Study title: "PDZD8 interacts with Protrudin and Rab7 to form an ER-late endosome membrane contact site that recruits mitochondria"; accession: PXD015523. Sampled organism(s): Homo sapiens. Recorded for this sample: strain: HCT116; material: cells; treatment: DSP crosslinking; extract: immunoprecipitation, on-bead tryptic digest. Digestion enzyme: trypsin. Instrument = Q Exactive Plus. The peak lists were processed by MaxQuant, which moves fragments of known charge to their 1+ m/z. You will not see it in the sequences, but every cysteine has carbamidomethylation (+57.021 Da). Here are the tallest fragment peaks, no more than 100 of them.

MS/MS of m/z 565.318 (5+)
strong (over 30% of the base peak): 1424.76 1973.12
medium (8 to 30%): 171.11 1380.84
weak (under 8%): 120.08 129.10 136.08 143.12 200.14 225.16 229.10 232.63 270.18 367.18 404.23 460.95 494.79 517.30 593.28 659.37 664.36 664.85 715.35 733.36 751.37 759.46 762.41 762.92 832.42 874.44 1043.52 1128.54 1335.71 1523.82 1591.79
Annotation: y13 1380.84 | y13^3 460.95 | y14^2 +H 759.46 | y19 1973.12 | b8 751.37 | b8-18 733.36 | b8-18^2 367.18 | b9-18 832.42 | internal PGMGLH 593.28
Candidate: HLGSPATSVPGMGLHPPGPPLARPILPR (60%)
Neutral mass: 2821.554 Da